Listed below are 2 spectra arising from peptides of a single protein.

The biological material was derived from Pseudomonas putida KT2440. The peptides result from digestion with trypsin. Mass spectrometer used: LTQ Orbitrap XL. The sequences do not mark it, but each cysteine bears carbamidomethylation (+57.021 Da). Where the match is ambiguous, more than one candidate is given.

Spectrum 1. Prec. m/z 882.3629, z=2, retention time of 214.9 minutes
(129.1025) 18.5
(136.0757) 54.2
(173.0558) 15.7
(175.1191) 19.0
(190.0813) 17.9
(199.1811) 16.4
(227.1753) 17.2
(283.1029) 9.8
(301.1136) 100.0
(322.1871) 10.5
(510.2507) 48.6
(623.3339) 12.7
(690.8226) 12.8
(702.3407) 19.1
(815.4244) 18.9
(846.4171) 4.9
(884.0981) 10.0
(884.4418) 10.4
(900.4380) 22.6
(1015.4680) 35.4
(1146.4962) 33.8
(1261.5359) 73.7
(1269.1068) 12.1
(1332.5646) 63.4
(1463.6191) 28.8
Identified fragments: 175.1191: y1 +R, 322.1871: y2 +F, 510.2507: y4 +GM, 623.3339: y5 +L, 900.4380: y7 +NY, 1015.4680: y8 +D, 1146.4962: y9 +M, 1261.5359: y10 +D, 1332.5646: y11 +A, 1463.6191: y12 +M, 173.0558: b2 +DG, 301.1136: b3 +Q, 283.1029: b3-H2O, 136.0757: Y immonium
Best hit: DGQMADMDNYLGMFR (99%)

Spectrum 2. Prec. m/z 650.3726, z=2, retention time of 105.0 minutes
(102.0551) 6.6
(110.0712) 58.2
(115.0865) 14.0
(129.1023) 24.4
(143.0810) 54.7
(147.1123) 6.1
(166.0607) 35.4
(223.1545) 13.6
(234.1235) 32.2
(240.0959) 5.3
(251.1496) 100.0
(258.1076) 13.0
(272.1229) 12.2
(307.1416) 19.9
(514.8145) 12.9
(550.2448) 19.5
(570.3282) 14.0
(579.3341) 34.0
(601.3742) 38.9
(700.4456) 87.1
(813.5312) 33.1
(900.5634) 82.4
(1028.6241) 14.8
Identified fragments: 147.1123: y1 +K, 601.3742: y5, 700.4456: y6 +V, 813.5312: y7 +I, 900.5634: y8 +S, 1028.6241: y9 +Q, 514.8145: y9^2, 579.3341: y10^2 +E, 143.0810: b2 +AA, 272.1229: b3 +E, 129.1023: y1-H2O, 570.3282: y10-H2O^2, 115.0865: a2, 240.0959: internal EQ-H2O, 258.1076: internal EQ, 102.0551: E immonium
Best hit: AAEQSIVNALRK (99%)

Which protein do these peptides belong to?
Inositol-1-monophosphatase (suhB, Q88PL2).

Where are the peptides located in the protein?
AAEQSIVNALRK (46-57), DGQMADMDNYLGMFR (164-178).

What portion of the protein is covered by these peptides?
They cover 27 of 272 residues (10%).